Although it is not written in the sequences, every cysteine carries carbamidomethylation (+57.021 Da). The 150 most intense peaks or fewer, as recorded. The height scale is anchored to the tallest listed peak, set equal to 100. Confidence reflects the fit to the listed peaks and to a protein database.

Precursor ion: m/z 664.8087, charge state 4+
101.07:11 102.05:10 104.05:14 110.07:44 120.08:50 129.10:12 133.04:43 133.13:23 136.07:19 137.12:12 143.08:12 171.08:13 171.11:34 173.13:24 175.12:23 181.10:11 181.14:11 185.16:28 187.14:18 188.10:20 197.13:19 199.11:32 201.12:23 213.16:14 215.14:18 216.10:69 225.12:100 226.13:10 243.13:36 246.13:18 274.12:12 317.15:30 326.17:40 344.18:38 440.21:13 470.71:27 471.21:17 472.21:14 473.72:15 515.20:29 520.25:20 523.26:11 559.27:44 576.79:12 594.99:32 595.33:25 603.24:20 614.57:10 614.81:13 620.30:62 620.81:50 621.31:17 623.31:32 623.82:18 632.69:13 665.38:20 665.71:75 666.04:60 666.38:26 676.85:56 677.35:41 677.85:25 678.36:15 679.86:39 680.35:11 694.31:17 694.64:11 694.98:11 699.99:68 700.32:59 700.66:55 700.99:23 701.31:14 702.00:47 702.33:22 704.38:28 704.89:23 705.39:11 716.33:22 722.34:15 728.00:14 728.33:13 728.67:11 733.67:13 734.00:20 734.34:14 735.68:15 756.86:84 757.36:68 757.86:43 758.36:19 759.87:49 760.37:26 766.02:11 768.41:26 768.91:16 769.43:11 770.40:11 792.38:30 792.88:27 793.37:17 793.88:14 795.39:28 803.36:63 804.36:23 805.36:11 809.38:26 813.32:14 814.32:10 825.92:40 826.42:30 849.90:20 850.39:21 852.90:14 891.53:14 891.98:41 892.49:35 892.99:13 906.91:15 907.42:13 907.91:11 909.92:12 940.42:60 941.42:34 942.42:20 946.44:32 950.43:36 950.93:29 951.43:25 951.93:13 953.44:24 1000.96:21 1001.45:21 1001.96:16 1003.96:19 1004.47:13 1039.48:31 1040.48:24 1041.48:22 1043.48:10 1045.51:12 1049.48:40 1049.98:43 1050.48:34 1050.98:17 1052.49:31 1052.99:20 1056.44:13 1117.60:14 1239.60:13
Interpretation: (+42.01)-SITNTPTSNDACLSIVHSLMCHR (99%)
Formula: C108H178N34O38S3 | Error: -5.5 ppm | Matched intensity: 59% | Protein match: Mothers against decapentaplegic homolog 4 (SMAD4, Q13485) | Position in protein: 5-27 | Protein's organism: Homo sapiens | Observed mass: 2655.206 Da | Residues whose order the peaks leave open: S1-I2, C21-H22
Matched peaks: 102.05 (a1), 104.05 (imm. M), 110.07 (imm. H), 133.04 (imm. C(cam)), 171.11 (TP-CO internal), 173.13 (LS-CO internal), 175.12 (y1), 181.10 (TP-H2O internal), 185.16 (IV-CO internal), 188.10 (TN-CO internal), 199.11 (TP internal), 201.12 (LS internal), 213.16 (IV internal), 215.14 (a2), 216.10 (TN internal), 225.12 (b2-H2O), 226.13 (b2-H2O 13C), 243.13 (b2), 246.13 (CL-CO internal), 274.12 (CL internal), 317.15 (TNT internal), 326.17 (b3-H2O), 344.18 (b3), 440.21 (b4-H2O), 470.71 (y7 2+), 471.21 (y7 2+ 13C), 472.21 (y3), 515.20 (PTSND internal), 520.25 (y8 2+), 559.27 (b5), 576.79 (y9 2+), 603.24 (y4), 620.30 (y10 2+), 620.81 (y10 2+ 13C), 621.31 (y10 2+ 13C2), 676.85 (y11 2+), 677.35 (y11 2+ 13C), 677.85 (y11 2+ 13C2), 699.99 (y18 3+), 700.32 (y18 3+ 13C), 700.66 (y18 3+ 13C2), 700.99 (y18 3+ 13C3), 716.33 (y5), 733.67 (y19 3+), 734.00 (y19 3+ 13C), 734.34 (y19 3+ 13C2), 756.86 (y12 2+), 757.36 (y12 2+ 13C), 757.86 (y12 2+ 13C2), 758.36 (y12 2+ 13C3), 792.38 (y13 2+), 792.88 (y13 2+ 13C), 803.36 (y6), 804.36 (y6 13C), 805.36 (y6 13C2), 849.90 (y14 2+), 850.39 (y14 2+ 13C), 906.91 (y15 2+), 907.42 (y15 2+ 13C), 907.91 (y15 2+ 13C2), 940.42 (y7), 941.42 (y7 13C), 942.42 (y7 13C2), 950.43 (y16 2+), 950.93 (y16 2+ 13C), 951.43 (y16 2+ 13C2), 951.93 (y16 2+ 13C3), 1000.96 (y17 2+), 1039.48 (y8), 1049.48 (y18 2+), 1049.98 (y18 2+ 13C), 1050.48 (y18 2+ 13C2), 1050.98 (y18 2+ 13C3), 1056.44 (b10-NH3), 1239.60 (y10)

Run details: Organism: Homo sapiens. Conditions of this sample: extract: whole proteome; method: triplex SILAC (light/medium/heavy), basic reversed-phase fractionation, Q Exactive; silac mix: light lenalidomide 1 uM, medium lenalidomide 10 uM, heavy DMSO; fraction: 23. For these spectra the fragmentation method was HCD.